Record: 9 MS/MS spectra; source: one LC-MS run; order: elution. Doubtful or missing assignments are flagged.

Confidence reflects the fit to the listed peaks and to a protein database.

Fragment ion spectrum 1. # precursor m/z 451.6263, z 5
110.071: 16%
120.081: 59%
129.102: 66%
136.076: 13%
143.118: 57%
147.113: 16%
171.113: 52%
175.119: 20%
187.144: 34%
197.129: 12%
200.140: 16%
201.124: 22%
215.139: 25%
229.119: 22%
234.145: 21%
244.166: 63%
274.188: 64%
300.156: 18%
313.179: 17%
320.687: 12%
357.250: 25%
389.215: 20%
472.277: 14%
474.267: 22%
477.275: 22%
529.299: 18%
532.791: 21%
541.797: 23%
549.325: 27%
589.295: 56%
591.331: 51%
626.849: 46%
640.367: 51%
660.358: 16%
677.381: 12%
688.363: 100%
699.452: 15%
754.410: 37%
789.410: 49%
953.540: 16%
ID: LNFSHGTHEYHAETIKN(+0.98)VR
Confidence: doubtful
Could also be: LN(+0.98)FSHGTHEYHAETIKNVR [doubtful]
Localization is not certain.
Peak annotations, taking the likeliest candidate: 110.071 H immonium, 120.081 F immonium, 136.076 Y immonium, 175.119 y1, 200.140 a2, 274.188 y2, 300.156 b5^2+, 389.215 y3

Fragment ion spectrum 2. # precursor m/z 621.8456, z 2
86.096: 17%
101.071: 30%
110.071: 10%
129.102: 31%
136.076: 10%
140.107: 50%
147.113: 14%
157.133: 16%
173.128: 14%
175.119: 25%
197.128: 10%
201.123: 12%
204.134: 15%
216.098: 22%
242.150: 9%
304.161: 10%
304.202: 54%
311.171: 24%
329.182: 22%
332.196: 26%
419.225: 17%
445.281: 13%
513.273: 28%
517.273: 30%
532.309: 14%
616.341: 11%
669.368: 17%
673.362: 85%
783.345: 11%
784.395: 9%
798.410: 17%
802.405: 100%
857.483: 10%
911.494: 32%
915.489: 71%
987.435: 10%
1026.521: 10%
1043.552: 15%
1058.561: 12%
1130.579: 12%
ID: K(+56.03)FLEHLSGAGK
Confidence: fairly confident
Formula: C57H91N15O16 | Mass error: -0.1 ppm | Protein match: ATP-dependent 6-phosphofructokinase, platelet type (PFKP, Q01813) | Order not fixed by the main ion series: G8-A9
Peak annotations: 86.096 L/I immonium, 110.071 H immonium, 129.102 y1-H2O, 147.113 y1, 157.133 a1, 204.134 y2, 216.098 int(SGA), 304.202 a2, 329.182 int(LSGA), 332.196 b2, 419.225 y5, 445.281 b3, 532.309 y6, 669.368 y7, 798.410 y8, 911.494 b7, 1058.561 y10

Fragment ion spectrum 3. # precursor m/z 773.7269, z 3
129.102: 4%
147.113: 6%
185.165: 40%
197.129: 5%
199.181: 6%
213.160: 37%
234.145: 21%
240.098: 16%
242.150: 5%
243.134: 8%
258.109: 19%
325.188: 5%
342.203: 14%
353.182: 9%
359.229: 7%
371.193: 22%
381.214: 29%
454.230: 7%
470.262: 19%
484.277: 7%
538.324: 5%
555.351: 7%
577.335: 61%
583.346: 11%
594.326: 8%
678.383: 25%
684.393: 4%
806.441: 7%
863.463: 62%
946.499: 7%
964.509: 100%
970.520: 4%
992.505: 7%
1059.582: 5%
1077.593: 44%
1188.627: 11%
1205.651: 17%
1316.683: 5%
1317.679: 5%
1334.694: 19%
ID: LIGDAAKN(+0.98)QVAMNPTNTVFDAK
Confidence: doubtful
Could also be: QEIVTDPLEQEVNKNVFMGK with an M+1 precursor [doubtful]; LIGDAAKNQVAMN(+0.98)PTNTVFDAK [doubtful]
Peak annotations, taking the likeliest candidate: 129.102 y1-H2O, 147.113 y1, 199.181 a2, 381.214 b4-H2O, 470.262 b5, 992.505 y9

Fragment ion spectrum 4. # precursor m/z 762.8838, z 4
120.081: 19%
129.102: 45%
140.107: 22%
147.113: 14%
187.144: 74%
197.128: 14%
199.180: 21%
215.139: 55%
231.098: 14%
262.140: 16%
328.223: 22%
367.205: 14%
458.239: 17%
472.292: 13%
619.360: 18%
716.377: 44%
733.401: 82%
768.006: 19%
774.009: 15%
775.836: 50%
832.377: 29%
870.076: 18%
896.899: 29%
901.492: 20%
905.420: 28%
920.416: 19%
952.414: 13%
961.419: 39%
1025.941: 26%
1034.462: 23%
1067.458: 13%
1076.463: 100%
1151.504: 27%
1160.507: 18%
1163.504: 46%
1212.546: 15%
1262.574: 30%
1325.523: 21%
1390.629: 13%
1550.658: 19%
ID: unknown

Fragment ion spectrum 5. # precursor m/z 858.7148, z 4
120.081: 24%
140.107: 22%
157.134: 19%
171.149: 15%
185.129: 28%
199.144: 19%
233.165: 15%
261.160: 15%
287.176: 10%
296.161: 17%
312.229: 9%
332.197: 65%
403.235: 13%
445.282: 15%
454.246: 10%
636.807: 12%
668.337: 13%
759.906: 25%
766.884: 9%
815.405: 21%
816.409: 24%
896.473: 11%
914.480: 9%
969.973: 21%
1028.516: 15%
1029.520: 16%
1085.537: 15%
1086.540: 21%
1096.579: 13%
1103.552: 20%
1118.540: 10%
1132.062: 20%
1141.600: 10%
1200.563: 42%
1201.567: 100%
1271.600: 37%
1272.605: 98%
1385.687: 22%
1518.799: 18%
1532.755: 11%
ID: no reliable match

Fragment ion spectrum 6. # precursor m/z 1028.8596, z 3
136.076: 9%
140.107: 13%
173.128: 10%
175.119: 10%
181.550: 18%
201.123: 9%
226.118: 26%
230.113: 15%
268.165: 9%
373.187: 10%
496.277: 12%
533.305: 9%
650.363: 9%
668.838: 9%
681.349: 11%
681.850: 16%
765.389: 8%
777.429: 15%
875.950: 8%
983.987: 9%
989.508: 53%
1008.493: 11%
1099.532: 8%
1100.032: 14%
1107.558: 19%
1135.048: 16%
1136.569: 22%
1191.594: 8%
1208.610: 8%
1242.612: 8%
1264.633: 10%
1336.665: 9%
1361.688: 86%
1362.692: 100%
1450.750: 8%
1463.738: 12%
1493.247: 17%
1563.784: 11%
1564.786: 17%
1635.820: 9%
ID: GTLK(+58.01)GHNGWVTQIATTPQFPDMILSASR
Confidence: doubtful
Peak annotations: 175.119 y1, 373.187 int(PQF), 533.305 y5, 681.349 y12^2+, 681.850 y12^2+ M+1, 777.429 y7, 989.508 y9, 1136.569 y10, 1191.594 b11-H2O, 1208.610 y22-NH3^2+, 1264.633 y11, 1361.688 y12, 1362.692 y12 M+1, 1450.750 b13, 1463.738 y26^2+, 1563.784 y14, 1564.786 y14 M+1

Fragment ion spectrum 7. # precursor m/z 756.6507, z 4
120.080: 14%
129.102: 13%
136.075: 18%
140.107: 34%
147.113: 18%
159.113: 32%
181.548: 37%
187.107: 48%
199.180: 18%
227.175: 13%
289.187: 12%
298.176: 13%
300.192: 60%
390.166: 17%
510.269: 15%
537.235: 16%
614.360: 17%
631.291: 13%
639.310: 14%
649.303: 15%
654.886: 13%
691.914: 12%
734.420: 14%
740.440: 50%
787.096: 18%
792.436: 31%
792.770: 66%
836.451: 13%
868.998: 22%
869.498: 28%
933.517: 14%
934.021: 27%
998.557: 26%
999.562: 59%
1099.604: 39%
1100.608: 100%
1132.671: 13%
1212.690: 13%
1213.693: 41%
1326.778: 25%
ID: YGPSLMPGGNK(+56.03)EAWPHIK(+56.03)TIFQGIAAK
Confidence: tentative
Peak annotations: 120.080 F immonium, 129.102 y1-H2O, 136.075 Y immonium, 147.113 y1, 289.187 y3, 298.176 int(PSL), 510.269 int(PGGNK(+56.03)), 631.291 b6-H2O, 639.310 int(PGGNK(+56.03)E), 649.303 b6, 691.914 y12^2+, 734.420 y7, 740.440 y13^2+, 792.436 y21^3+, 792.770 y21^3+ M+1, 868.998 y15^2+, 869.498 y15^2+ M+1, 933.517 y16^2+, 934.021 y16^2+ M+1, 1132.671 y10

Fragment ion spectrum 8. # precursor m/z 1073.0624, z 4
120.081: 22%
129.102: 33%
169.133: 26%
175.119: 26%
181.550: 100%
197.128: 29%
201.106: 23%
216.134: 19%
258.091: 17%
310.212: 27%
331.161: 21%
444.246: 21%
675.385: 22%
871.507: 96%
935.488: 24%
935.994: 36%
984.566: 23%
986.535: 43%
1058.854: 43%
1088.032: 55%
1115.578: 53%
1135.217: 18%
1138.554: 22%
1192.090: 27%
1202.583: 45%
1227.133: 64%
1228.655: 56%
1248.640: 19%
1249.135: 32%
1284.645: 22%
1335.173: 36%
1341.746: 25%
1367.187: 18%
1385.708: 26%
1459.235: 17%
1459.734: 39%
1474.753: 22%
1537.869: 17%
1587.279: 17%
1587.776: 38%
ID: SKDIVLVAYSALGSHREEPWVDPNSPVLLEDPVLC(+57.02)ALAK with an M+1 precursor
Confidence: leaning
Could also be: SKDIVLVAYSALGSHREEPWVDPN(+0.98)SPVLLEDPVLC(+57.02)ALAK [doubtful]
The extra dalton could be deamidation or an isotope peak.
Peak annotations, taking the likeliest candidate: 129.102 y1-H2O, 216.134 b2, 310.212 int(PVL), 331.161 b3, 444.246 b4, 675.385 y6, 871.507 y8, 986.535 y9, 1115.578 y10, 1227.133 b22^2+, 1228.655 y11, 1341.746 y12, 1367.187 b25-H2O^2+, 1537.869 y14

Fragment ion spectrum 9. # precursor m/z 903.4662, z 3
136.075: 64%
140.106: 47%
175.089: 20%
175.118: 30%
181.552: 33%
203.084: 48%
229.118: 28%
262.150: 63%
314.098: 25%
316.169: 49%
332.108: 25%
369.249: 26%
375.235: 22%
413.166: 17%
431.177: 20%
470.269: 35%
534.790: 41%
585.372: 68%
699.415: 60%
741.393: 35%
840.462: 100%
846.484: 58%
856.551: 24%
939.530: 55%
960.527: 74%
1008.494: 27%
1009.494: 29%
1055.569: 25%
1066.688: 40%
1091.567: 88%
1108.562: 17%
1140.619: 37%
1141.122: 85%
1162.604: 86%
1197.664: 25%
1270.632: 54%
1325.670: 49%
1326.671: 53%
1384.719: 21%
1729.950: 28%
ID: (+56.03)-KK(+56.03)GWEVVESDLYAMNFNPIISR
Confidence: tentative
Could also be: K(+56.03)K(+56.03)GWEVVESDLYAMNFNPIISR [doubtful]
Localization is not certain.
Protein match: NAD(P)H dehydrogenase [quinone] 1 (NQO1, P15559)
Peak annotations, taking the likeliest candidate: 136.075 Y immonium, 175.089 int(AM-CO), 175.118 y1, 203.084 int(AM), 229.118 int(EV), 262.150 y2, 314.098 int(ESD-H2O), 332.108 int(ESD), 369.249 b2, 375.235 y3, 431.177 int(VESD), 470.269 b7^2+, 534.790 b8^2+, 585.372 y5, 699.415 y6, 741.393 b5, 840.462 b6, 846.484 y7, 939.530 b7, 960.527 y8, 1091.567 y9, 1162.604 y10, 1270.632 b10, 1325.670 y11, 1326.671 y11 M+1

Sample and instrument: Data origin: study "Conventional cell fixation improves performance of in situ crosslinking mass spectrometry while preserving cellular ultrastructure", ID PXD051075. Species listed for the study: Escherichia coli and Homo sapiens. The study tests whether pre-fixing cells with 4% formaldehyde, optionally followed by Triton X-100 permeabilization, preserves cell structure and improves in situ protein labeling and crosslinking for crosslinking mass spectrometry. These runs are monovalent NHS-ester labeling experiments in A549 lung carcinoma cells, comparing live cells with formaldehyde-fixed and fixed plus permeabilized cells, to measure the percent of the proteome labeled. Conditions of this sample: strain: A549; material: cells; treatment: no fixation; dose: 1 mM labeling reagent; time: 30 min labeling; medium: Ham's F-12K with 10% FBS. Digestion protease: trypsin. Fragmentation: HCD; instrument: Orbitrap Eclipse.